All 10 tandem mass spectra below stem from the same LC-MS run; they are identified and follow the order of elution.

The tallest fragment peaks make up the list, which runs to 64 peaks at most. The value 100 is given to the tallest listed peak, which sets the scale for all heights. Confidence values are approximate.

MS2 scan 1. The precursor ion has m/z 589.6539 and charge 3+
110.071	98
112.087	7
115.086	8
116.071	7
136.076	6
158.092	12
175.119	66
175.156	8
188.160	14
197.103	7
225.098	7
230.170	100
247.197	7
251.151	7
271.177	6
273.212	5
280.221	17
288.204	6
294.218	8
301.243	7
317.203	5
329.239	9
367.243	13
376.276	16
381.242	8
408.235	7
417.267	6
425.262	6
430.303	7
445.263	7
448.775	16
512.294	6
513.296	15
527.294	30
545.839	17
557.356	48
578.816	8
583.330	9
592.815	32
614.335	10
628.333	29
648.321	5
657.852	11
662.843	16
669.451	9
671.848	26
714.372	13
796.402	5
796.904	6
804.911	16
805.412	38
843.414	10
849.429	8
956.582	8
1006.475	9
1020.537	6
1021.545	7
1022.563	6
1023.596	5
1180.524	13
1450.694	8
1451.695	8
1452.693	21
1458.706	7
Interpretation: [+229.1629]-K[+229.1629]C[+71.0371]YEMASHLR
Reliability: strong, 90%
What each peak is:
110.071	98	H immonium
112.087	7	R-NH3 immonium
115.086	8	n/a
116.071	7	n/a
136.076	6	Y immonium
158.092	12	y1-NH3
175.119	66	y1
175.156	8	n/a
188.160	14	n/a
197.103	7	internal SH-CO
225.098	7	internal SH
230.170	100	whole tag
247.197	7	n/a
251.151	7	internal HL
271.177	6	y2-NH3
273.212	5	n/a
280.221	17	n/a
288.204	6	y2
294.218	8	b1++
301.243	7	n/a
317.203	5	n/a
329.239	9	n/a
367.243	13	n/a
376.276	16	n/a
381.242	8	b2++
408.235	7	y3-NH3
417.267	6	n/a
425.262	6	y3
430.303	7	n/a
445.263	7	n/a
448.775	16	n/a
512.294	6	y4
513.296	15	n/a
527.294	30	b4++
545.839	17	n/a
557.356	48	n/a
578.816	8	n/a
583.330	9	y5
592.815	32	b5++
614.335	10	n/a
628.333	29	b6++
648.321	5	n/a
657.852	11	n/a
662.843	16	b7-H2O++
669.451	9	n/a
671.848	26	b7++
714.372	13	y6
796.402	5	n/a
796.904	6	n/a
804.911	16	n/a
805.412	38	n/a
843.414	10	y7
849.429	8	n/a
956.582	8	n/a
1006.475	9	y8
1020.537	6	n/a
1021.545	7	n/a
1022.563	6	n/a
1023.596	5	n/a
1180.524	13	y9
1450.694	8	n/a
1451.695	8	n/a
1452.693	21	n/a
1458.706	7	n/a

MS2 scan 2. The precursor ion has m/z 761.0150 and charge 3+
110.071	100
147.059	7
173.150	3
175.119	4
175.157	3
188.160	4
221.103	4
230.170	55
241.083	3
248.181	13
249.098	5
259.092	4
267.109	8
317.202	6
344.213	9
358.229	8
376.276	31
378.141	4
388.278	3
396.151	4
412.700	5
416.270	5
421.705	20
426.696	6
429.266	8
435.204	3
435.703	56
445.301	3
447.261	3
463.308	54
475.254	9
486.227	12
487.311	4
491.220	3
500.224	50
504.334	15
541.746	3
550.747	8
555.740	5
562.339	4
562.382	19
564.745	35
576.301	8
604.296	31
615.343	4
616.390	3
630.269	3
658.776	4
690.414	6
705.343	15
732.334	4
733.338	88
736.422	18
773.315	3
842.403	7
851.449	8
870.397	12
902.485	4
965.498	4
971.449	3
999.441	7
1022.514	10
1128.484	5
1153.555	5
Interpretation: [+229.1629]-NMEEHEEMGNDC[+71.0371]VSK[+229.1629]
Reliability: strong, 90%
What each peak is:
110.071	100	H immonium
147.059	7	n/a
173.150	3	n/a
175.119	4	n/a
175.157	3	n/a
188.160	4	n/a
221.103	4	n/a
230.170	55	whole tag
241.083	3	internal EE-H2O
248.181	13	n/a
249.098	5	internal EH-H2O
259.092	4	internal EE
267.109	8	internal EH
317.202	6	n/a
344.213	9	b1
358.229	8	n/a
376.276	31	y1
378.141	4	internal EEH-H2O
388.278	3	n/a
396.151	4	internal EEH
412.700	5	n/a
416.270	5	n/a
421.705	20	n/a
426.696	6	b5-H2O++
429.266	8	n/a
435.204	3	n/a
435.703	56	b5++
445.301	3	y2-H2O
447.261	3	a2
463.308	54	y2
475.254	9	b2
486.227	12	n/a
487.311	4	n/a
491.220	3	b6-H2O++
500.224	50	b6++
504.334	15	n/a
541.746	3	n/a
550.747	8	n/a
555.740	5	b7-H2O++
562.339	4	n/a
562.382	19	y3
564.745	35	b7++
576.301	8	a3
604.296	31	b3
615.343	4	n/a
616.390	3	n/a
630.269	3	b8++
658.776	4	b9++
690.414	6	n/a
705.343	15	a4
732.334	4	n/a
733.338	88	b4
736.422	18	y4
773.315	3	b11++
842.403	7	a5
851.449	8	y5
870.397	12	b5
902.485	4	n/a
965.498	4	y6
971.449	3	a6
999.441	7	b6
1022.514	10	y7
1128.484	5	b7
1153.555	5	y8

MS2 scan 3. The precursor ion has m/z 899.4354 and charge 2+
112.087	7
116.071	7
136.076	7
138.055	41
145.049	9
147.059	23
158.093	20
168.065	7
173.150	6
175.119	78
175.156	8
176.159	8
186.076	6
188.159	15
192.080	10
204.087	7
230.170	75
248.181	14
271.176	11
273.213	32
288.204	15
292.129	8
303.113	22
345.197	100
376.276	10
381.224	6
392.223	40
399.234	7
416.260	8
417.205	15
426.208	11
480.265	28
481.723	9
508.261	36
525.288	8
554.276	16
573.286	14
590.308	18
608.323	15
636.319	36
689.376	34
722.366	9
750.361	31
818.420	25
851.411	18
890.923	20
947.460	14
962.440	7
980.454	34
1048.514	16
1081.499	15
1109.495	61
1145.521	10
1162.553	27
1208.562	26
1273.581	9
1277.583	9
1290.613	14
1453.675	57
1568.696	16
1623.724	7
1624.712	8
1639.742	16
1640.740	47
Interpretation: [+229.1629]-DYQNTEEVC[+71.0371]QLR
Reliability: strong, 90%
What each peak is:
112.087	7	R-NH3 immonium
116.071	7	n/a
136.076	7	Y immonium
138.055	41	n/a
145.049	9	n/a
147.059	23	n/a
158.093	20	y1-NH3
168.065	7	n/a
173.150	6	n/a
175.119	78	y1
175.156	8	n/a
176.159	8	n/a
186.076	6	n/a
188.159	15	n/a
192.080	10	n/a
204.087	7	n/a
230.170	75	whole tag
248.181	14	n/a
271.176	11	y2-NH3
273.213	32	n/a
288.204	15	y2
292.129	8	internal YQ
303.113	22	internal C[+71.0371]Q
345.197	100	b1
376.276	10	n/a
381.224	6	n/a
392.223	40	n/a
399.234	7	y3-NH3
416.260	8	y3
417.205	15	n/a
426.208	11	n/a
480.265	28	a2
481.723	9	n/a
508.261	36	b2
525.288	8	n/a
554.276	16	n/a
573.286	14	y4-NH3
590.308	18	y4
608.323	15	a3
636.319	36	b3
689.376	34	y5
722.366	9	a4
750.361	31	b4
818.420	25	y6
851.411	18	b5
890.923	20	precursor-NH3++
947.460	14	y7
962.440	7	b6-H2O
980.454	34	b6
1048.514	16	y8
1081.499	15	a7
1109.495	61	b7
1145.521	10	y9-NH3
1162.553	27	y9
1208.562	26	b8
1273.581	9	y10-NH3
1277.583	9	n/a
1290.613	14	y10
1453.675	57	y11
1568.696	16	n/a
1623.724	7	n/a
1624.712	8	n/a
1639.742	16	n/a
1640.740	47	n/a

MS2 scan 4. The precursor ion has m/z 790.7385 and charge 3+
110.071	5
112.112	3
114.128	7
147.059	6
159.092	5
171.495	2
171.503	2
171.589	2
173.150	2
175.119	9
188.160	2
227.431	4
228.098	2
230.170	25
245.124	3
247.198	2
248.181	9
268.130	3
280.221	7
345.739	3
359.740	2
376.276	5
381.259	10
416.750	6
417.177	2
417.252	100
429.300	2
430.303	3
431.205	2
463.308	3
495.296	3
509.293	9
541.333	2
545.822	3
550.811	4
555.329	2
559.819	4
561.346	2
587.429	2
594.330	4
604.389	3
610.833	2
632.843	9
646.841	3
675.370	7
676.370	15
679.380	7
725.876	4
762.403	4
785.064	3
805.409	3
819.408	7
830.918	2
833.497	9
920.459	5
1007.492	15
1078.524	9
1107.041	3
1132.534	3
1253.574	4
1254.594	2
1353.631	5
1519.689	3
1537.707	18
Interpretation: [+229.1629]-K[+229.1629]MDPSTC[+71.0371]ASTGSVQWSR
Reliability: strong, 90%
What each peak is:
110.071	5	n/a
112.112	3	n/a
114.128	7	n/a
147.059	6	n/a
159.092	5	W immonium
171.495	2	n/a
171.503	2	n/a
171.589	2	n/a
173.150	2	n/a
175.119	9	y1
188.160	2	n/a
227.431	4	n/a
228.098	2	n/a
230.170	25	whole tag
245.124	3	y2-NH3
247.198	2	n/a
248.181	9	n/a
268.130	3	n/a
280.221	7	n/a
345.739	3	n/a
359.740	2	b2++
376.276	5	n/a
381.259	10	n/a
416.750	6	n/a
417.177	2	n/a
417.252	100	b3++
429.300	2	n/a
430.303	3	n/a
431.205	2	y3-NH3
463.308	3	n/a
495.296	3	n/a
509.293	9	b5++
541.333	2	n/a
545.822	3	n/a
550.811	4	b6-H2O++
555.329	2	n/a
559.819	4	b6++
561.346	2	n/a
587.429	2	b1
594.330	4	n/a
604.389	3	n/a
610.833	2	n/a
632.843	9	n/a
646.841	3	b7++
675.370	7	n/a
676.370	15	n/a
679.380	7	n/a
725.876	4	b9++
762.403	4	n/a
785.064	3	precursor-NH3+++
805.409	3	n/a
819.408	7	y7
830.918	2	n/a
833.497	9	b3
920.459	5	y8
1007.492	15	y9
1078.524	9	y10
1107.041	3	n/a
1132.534	3	n/a
1253.574	4	n/a
1254.594	2	n/a
1353.631	5	y12
1519.689	3	y14-H2O
1537.707	18	y14

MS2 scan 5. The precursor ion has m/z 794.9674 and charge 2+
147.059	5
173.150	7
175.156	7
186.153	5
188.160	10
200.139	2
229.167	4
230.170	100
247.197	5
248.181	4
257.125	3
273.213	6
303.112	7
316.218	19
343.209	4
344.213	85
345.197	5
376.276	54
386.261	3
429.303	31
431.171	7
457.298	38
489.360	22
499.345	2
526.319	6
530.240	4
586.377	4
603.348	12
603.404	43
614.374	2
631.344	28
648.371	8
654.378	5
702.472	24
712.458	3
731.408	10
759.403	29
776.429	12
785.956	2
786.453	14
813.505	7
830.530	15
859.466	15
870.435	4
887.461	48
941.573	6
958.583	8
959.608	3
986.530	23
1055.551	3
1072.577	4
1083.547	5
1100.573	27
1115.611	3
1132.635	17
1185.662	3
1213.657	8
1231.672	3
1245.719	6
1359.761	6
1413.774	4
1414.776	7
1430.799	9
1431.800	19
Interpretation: [+229.1629]-NIC[+71.0371]QQVNIK[+229.1629]
Reliability: strong, 90%
What each peak is:
147.059	5	n/a
173.150	7	n/a
175.156	7	n/a
186.153	5	n/a
188.160	10	n/a
200.139	2	n/a
229.167	4	n/a
230.170	100	whole tag
247.197	5	n/a
248.181	4	n/a
257.125	3	internal QQ
273.213	6	n/a
303.112	7	internal C[+71.0371]Q
316.218	19	a1
343.209	4	n/a
344.213	85	b1
345.197	5	n/a
376.276	54	y1
386.261	3	n/a
429.303	31	a2
431.171	7	internal C[+71.0371]QQ
457.298	38	b2
489.360	22	y2
499.345	2	n/a
526.319	6	n/a
530.240	4	internal C[+71.0371]QQV
586.377	4	y3-NH3
603.348	12	a3
603.404	43	y3
614.374	2	n/a
631.344	28	b3
648.371	8	n/a
654.378	5	n/a
702.472	24	y4
712.458	3	n/a
731.408	10	a4
759.403	29	b4
776.429	12	n/a
785.956	2	precursor-H2O++
786.453	14	precursor-NH3++
813.505	7	y5-NH3
830.530	15	y5
859.466	15	a5
870.435	4	b5-NH3
887.461	48	b5
941.573	6	n/a
958.583	8	y6
959.608	3	n/a
986.530	23	b6
1055.551	3	n/a
1072.577	4	a7
1083.547	5	b7-NH3
1100.573	27	b7
1115.611	3	y7-NH3
1132.635	17	y7
1185.662	3	a8
1213.657	8	b8
1231.672	3	n/a
1245.719	6	y8
1359.761	6	n/a
1413.774	4	n/a
1414.776	7	n/a
1430.799	9	n/a
1431.800	19	n/a

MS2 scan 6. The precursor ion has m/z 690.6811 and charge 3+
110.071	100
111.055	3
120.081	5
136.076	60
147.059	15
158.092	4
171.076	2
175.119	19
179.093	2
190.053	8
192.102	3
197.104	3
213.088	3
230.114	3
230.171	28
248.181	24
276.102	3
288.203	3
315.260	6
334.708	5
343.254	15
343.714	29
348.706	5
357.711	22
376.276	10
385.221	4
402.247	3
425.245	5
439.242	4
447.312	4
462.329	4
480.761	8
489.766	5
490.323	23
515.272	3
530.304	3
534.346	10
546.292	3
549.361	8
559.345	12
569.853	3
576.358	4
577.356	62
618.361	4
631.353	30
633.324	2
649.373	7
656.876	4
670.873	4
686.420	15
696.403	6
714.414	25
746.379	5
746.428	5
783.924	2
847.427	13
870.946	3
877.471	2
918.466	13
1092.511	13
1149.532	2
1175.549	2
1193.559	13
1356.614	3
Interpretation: [+229.1629]-LFSHYTC[+71.0371]ATDTQNIR
Reliability: strong, 90%
What each peak is:
110.071	100	H immonium
111.055	3	n/a
120.081	5	F immonium
136.076	60	Y immonium
147.059	15	n/a
158.092	4	y1-NH3
171.076	2	n/a
175.119	19	y1
179.093	2	n/a
190.053	8	n/a
192.102	3	n/a
197.104	3	n/a
213.088	3	n/a
230.114	3	internal TQ
230.171	28	whole tag
248.181	24	n/a
276.102	3	internal TC[+71.0371]
288.203	3	y2
315.260	6	a1
334.708	5	n/a
343.254	15	b1
343.714	29	n/a
348.706	5	b4-H2O++
357.711	22	b4++
376.276	10	n/a
385.221	4	y3-NH3
402.247	3	y3
425.245	5	n/a
439.242	4	b5++
447.312	4	n/a
462.329	4	a2
480.761	8	b6-H2O++
489.766	5	b6++
490.323	23	b2
515.272	3	n/a
530.304	3	y4
534.346	10	n/a
546.292	3	n/a
549.361	8	a3
559.345	12	b3-H2O
569.853	3	n/a
576.358	4	n/a
577.356	62	b3
618.361	4	n/a
631.353	30	y5
633.324	2	n/a
649.373	7	n/a
656.876	4	n/a
670.873	4	n/a
686.420	15	a4
696.403	6	b4-H2O
714.414	25	b4
746.379	5	y6
746.428	5	n/a
783.924	2	n/a
847.427	13	y7
870.946	3	n/a
877.471	2	b5
918.466	13	y8
1092.511	13	y9
1149.532	2	n/a
1175.549	2	y10-H2O
1193.559	13	y10
1356.614	3	y11

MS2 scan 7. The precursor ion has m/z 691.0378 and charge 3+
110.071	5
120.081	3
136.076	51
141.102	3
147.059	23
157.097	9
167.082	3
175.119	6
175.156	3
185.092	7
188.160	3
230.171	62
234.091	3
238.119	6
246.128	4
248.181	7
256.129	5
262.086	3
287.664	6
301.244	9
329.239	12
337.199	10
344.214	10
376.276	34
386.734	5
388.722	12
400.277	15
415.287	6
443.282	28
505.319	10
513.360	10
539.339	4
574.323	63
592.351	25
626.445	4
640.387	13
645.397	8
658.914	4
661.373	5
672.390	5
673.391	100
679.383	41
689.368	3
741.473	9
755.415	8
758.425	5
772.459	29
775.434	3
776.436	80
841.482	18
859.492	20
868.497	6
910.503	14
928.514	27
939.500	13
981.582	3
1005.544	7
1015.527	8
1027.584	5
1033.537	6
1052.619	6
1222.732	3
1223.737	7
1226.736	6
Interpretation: [+229.1629]-NVMVVSC[+71.0371]VYPSSEK[+229.1629]
Reliability: strong, 90%
What each peak is:
110.071	5	n/a
120.081	3	n/a
136.076	51	Y immonium
141.102	3	n/a
147.059	23	n/a
157.097	9	internal PS-CO
167.082	3	internal PS-H2O
175.119	6	n/a
175.156	3	n/a
185.092	7	internal PS
188.160	3	n/a
230.171	62	whole tag
234.091	3	internal SC[+71.0371]-CO
238.119	6	n/a
246.128	4	n/a
248.181	7	n/a
256.129	5	n/a
262.086	3	internal SC[+71.0371]
287.664	6	n/a
301.244	9	n/a
329.239	12	n/a
337.199	10	n/a
344.214	10	b1
376.276	34	y1
386.734	5	n/a
388.722	12	y5++
400.277	15	n/a
415.287	6	a2
443.282	28	b2
505.319	10	y2
513.360	10	n/a
539.339	4	n/a
574.323	63	b3
592.351	25	y3
626.445	4	n/a
640.387	13	n/a
645.397	8	a4
658.914	4	n/a
661.373	5	y4-H2O
672.390	5	n/a
673.391	100	b4
679.383	41	y4
689.368	3	n/a
741.473	9	n/a
755.415	8	n/a
758.425	5	y5-H2O
772.459	29	b5
775.434	3	n/a
776.436	80	y5
841.482	18	b6-H2O
859.492	20	b6
868.497	6	n/a
910.503	14	n/a
928.514	27	n/a
939.500	13	y6
981.582	3	n/a
1005.544	7	a7
1015.527	8	b7-H2O
1027.584	5	n/a
1033.537	6	b7
1052.619	6	n/a
1222.732	3	n/a
1223.737	7	n/a
1226.736	6	n/a

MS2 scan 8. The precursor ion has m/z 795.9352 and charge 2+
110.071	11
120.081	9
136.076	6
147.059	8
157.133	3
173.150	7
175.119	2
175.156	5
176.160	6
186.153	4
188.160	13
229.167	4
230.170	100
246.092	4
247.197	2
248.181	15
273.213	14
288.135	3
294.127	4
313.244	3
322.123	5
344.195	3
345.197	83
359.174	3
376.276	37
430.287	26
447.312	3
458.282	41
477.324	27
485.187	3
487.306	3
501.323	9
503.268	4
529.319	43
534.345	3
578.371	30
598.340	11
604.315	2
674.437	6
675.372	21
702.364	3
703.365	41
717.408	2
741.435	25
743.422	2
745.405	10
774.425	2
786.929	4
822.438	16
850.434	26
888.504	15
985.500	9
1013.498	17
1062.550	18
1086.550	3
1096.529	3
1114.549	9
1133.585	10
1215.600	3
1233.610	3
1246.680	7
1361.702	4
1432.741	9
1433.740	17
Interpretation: [+229.1629]-DLAC[+71.0371]FYTTK[+229.1629]
Reliability: strong, 90%
What each peak is:
110.071	11	n/a
120.081	9	F immonium
136.076	6	Y immonium
147.059	8	n/a
157.133	3	n/a
173.150	7	n/a
175.119	2	n/a
175.156	5	n/a
176.160	6	n/a
186.153	4	n/a
188.160	13	n/a
229.167	4	n/a
230.170	100	whole tag
246.092	4	internal AC[+71.0371]
247.197	2	n/a
248.181	15	n/a
273.213	14	n/a
288.135	3	n/a
294.127	4	internal C[+71.0371]F-CO
313.244	3	n/a
322.123	5	internal C[+71.0371]F
344.195	3	n/a
345.197	83	b1
359.174	3	internal LAC[+71.0371]
376.276	37	y1
430.287	26	a2
447.312	3	n/a
458.282	41	b2
477.324	27	y2
485.187	3	internal C[+71.0371]FY
487.306	3	n/a
501.323	9	a3
503.268	4	n/a
529.319	43	b3
534.345	3	n/a
578.371	30	y3
598.340	11	n/a
604.315	2	n/a
674.437	6	n/a
675.372	21	a4
702.364	3	n/a
703.365	41	b4
717.408	2	n/a
741.435	25	y4
743.422	2	n/a
745.405	10	n/a
774.425	2	n/a
786.929	4	precursor-H2O++
822.438	16	a5
850.434	26	b5
888.504	15	y5
985.500	9	a6
1013.498	17	b6
1062.550	18	y6
1086.550	3	a7
1096.529	3	b7-H2O
1114.549	9	b7
1133.585	10	y7
1215.600	3	b8
1233.610	3	n/a
1246.680	7	y8
1361.702	4	n/a
1432.741	9	n/a
1433.740	17	n/a

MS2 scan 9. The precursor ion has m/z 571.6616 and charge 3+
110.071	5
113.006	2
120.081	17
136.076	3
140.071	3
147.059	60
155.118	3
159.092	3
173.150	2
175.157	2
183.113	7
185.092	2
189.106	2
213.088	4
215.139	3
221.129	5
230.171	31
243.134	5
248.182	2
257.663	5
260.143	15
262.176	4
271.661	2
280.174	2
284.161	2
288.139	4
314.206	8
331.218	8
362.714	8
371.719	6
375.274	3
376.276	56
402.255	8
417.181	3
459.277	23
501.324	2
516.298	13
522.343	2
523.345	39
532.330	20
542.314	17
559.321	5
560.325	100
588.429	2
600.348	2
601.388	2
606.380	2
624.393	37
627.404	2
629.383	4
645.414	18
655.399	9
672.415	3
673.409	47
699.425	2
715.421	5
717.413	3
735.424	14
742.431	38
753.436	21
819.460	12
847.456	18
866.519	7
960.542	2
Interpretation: [+229.1629]-TAGTIC[+71.0371]LETFK[+229.1629]
Reliability: strong, 90%
What each peak is:
110.071	5	n/a
113.006	2	n/a
120.081	17	F immonium
136.076	3	n/a
140.071	3	n/a
147.059	60	n/a
155.118	3	n/a
159.092	3	n/a
173.150	2	n/a
175.157	2	n/a
183.113	7	n/a
185.092	2	n/a
189.106	2	n/a
213.088	4	n/a
215.139	3	internal TI
221.129	5	n/a
230.171	31	whole tag
243.134	5	internal LE
248.182	2	n/a
257.663	5	n/a
260.143	15	internal IC[+71.0371]-CO
262.176	4	y2++
271.661	2	n/a
280.174	2	n/a
284.161	2	n/a
288.139	4	internal IC[+71.0371]
314.206	8	n/a
331.218	8	b1
362.714	8	n/a
371.719	6	n/a
375.274	3	n/a
376.276	56	y1
402.255	8	b2
417.181	3	internal C[+71.0371]LE
459.277	23	b3
501.324	2	n/a
516.298	13	n/a
522.343	2	n/a
523.345	39	y2
532.330	20	a4
542.314	17	b4-H2O
559.321	5	n/a
560.325	100	b4
588.429	2	n/a
600.348	2	n/a
601.388	2	n/a
606.380	2	y3-H2O
624.393	37	y3
627.404	2	n/a
629.383	4	n/a
645.414	18	a5
655.399	9	b5-H2O
672.415	3	n/a
673.409	47	b5
699.425	2	n/a
715.421	5	n/a
717.413	3	n/a
735.424	14	y4-H2O
742.431	38	n/a
753.436	21	y4
819.460	12	a6
847.456	18	b6
866.519	7	y5
960.542	2	b7

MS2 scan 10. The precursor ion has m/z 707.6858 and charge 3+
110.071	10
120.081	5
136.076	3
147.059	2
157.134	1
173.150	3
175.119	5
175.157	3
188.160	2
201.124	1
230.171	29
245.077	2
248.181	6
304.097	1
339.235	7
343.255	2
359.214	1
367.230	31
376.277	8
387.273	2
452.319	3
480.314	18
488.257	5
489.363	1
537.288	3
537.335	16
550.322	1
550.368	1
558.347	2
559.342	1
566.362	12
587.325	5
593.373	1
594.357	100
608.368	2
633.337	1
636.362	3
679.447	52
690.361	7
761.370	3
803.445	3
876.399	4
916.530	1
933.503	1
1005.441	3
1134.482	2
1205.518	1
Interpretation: [+229.1629]-EEVC[+71.0371]DEEALLGMDLVR
Reliability: strong, 90%
What each peak is:
110.071	10	n/a
120.081	5	n/a
136.076	3	n/a
147.059	2	n/a
157.134	1	n/a
173.150	3	n/a
175.119	5	y1
175.157	3	n/a
188.160	2	n/a
201.124	1	n/a
230.171	29	whole tag
245.077	2	n/a
248.181	6	n/a
304.097	1	n/a
339.235	7	n/a
343.255	2	n/a
359.214	1	b1
367.230	31	n/a
376.277	8	n/a
387.273	2	y3
452.319	3	n/a
480.314	18	n/a
488.257	5	b2
489.363	1	n/a
537.288	3	n/a
537.335	16	n/a
550.322	1	n/a
550.368	1	n/a
558.347	2	n/a
559.342	1	n/a
566.362	12	n/a
587.325	5	b3
593.373	1	n/a
594.357	100	n/a
608.368	2	n/a
633.337	1	y5
636.362	3	n/a
679.447	52	n/a
690.361	7	y6
761.370	3	b4
803.445	3	y7
876.399	4	b5
916.530	1	y8
933.503	1	n/a
1005.441	3	b6
1134.482	2	b7
1205.518	1	b8

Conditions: Derived from Homo sapiens. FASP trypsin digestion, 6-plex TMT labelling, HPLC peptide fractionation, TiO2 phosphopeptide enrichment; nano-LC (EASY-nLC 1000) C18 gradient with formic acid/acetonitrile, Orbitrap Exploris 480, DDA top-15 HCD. The protease here was trypsin. For these spectra the fragmentation method was HCD.